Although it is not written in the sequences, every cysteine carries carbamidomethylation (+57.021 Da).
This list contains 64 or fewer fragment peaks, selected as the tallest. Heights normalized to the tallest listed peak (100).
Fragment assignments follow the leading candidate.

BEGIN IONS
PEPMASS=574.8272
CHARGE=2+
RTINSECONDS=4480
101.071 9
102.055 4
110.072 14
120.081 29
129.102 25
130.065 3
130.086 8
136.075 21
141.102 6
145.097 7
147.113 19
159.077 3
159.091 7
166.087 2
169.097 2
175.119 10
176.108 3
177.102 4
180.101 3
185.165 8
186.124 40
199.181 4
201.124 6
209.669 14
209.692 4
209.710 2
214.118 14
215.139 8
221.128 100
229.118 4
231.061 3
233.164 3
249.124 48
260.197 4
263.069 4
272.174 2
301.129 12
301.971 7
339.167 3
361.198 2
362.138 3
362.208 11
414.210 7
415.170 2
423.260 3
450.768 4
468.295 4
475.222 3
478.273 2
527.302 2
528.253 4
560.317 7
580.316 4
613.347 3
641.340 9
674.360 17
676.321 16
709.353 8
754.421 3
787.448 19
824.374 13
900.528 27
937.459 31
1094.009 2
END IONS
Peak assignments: 147.113 = y1; 260.197 = y2; 423.260 = y3; 560.317 = y4; 674.360 = y5; 787.448 = y6; 900.528 = y7; 450.768 = y7^2; 249.124 = b2; 362.208 = b3; 129.102 = y1-18; 130.086 = y1-17; 221.128 = a2; 301.129 = int. HY; 414.210 = int. HYL; 415.170 = int. NHY; 528.253 = int. LNHY; 110.072 = immonium H; 120.081 = immonium F; 136.075 = immonium Y
Best hit: TFLLNHYLK
Assignment confidence: very strong
Alternative assignments: none in contention
Elemental formula: C56H85N13O13
Monoisotopic mass: 1147.6390 Da
Precursor mass error: +0.8 ppm
Intensity explained: 56%
Bond coverage: 7 of 8
Stretches of unproven order: T1-F2

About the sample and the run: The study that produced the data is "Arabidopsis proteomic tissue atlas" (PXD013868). The specimen is from Arabidopsis thaliana. The sample: strain: Columbia-0; genotype: wild type. The enzyme used for digestion was trypsin. Instrument: Q Exactive HF (fragmentation by HCD).